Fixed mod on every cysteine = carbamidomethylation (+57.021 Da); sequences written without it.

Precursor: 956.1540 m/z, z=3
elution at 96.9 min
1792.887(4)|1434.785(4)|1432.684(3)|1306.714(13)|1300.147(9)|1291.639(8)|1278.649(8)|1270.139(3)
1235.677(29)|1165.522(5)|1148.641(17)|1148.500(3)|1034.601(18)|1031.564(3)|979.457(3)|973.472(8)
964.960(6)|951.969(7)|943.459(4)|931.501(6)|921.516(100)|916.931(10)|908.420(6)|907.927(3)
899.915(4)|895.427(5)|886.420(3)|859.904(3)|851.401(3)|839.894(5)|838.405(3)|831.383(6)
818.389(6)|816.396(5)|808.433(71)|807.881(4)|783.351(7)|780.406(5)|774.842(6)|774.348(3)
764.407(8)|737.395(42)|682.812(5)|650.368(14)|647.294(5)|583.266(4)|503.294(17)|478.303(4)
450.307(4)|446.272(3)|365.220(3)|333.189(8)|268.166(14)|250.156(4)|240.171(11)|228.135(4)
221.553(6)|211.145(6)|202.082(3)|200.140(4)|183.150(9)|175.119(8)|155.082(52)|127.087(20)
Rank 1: GPLPLSSQ(deam)HRGDADQASNILASFGLSAR
Est. probability: 0.95
Calculated mass: 2865.4369 Da
Matched intensity: 82%
Organism: Homo sapiens
Precursor neutral mass: 2865.440 Da
Peak identities: 921.52 = y9; 808.43 = y8; 155.08 = b2; 737.40 = y7; 1235.68 = y12; 127.09 = a2; 1034.60 = y10; 1148.64 = y11; 503.29 = y5; 268.17 = b3; 650.37 = y6; 1306.71 = y13; 240.17 = a3; 916.93 = b18^2; 183.15 = int PL-28; 1300.15 = y25^2; 333.19 = y3; 1291.64 = y25-17^2; 175.12 = y1; 973.47 = b19^2; 908.42 = b18-17^2; 964.96 = b19-17^2; 211.15 = int PL; 816.40 = b16^2; 478.30 = b5; 250.16 = b3-18; 807.88 = b16-17^2; 1792.89 = y18; 450.31 = a5; 1434.79 = y14; 200.14 = int NI-28; 228.14 = int NI; 365.22 = b4; 907.93 = b18-18^2; 851.40 = b17-17^2; 446.27 = y4; 202.08 = int SN; 1432.68 = b14; 859.90 = b17^2

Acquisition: The sample was sourced from Homo sapiens. Sample details: material: bladder tissue; method: LC-MS/MS, Q Exactive HF. Enzyme: trypsin. Dissociation method: HCD.